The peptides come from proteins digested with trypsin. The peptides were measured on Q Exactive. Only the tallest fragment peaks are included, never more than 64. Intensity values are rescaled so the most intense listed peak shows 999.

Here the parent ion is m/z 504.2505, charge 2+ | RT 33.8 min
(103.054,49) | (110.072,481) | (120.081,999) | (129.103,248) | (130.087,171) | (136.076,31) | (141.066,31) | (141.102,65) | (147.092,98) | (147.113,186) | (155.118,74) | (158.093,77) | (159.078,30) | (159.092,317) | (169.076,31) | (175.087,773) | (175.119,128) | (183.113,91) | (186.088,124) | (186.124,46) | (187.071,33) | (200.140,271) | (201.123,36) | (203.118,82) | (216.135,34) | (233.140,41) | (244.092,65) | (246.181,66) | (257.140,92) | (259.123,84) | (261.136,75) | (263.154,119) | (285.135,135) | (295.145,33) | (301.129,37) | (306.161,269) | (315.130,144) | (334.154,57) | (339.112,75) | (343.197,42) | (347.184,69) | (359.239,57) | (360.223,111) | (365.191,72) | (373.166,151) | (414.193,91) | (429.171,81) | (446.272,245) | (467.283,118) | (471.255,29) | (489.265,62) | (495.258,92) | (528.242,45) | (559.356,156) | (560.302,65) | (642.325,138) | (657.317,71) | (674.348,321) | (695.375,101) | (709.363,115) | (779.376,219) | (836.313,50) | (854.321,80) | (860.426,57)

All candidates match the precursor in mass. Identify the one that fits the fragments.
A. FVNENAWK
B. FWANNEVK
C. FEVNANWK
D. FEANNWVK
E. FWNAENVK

Option E, FWNAENVK. Matched b and y ion counts: 2 for A, 6 for B, 2 for C, 3 for D and 8 for E.

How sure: confident, 99%
Assignments: y1 +K (147.113); y2 +V (246.181); y3 +N (360.223); y4 +E (489.265); y5 +A (560.302); y6 +N (674.348); y7 +W (860.426); b2 +FW (334.154); y1-18 (129.103); y1-17 (130.087); y3-17 (343.197); y4-18 (471.255); y6-17 (657.317); a2 (306.161); int NAE (315.130); int NAEN (429.171); imm F (120.081); imm W (159.092)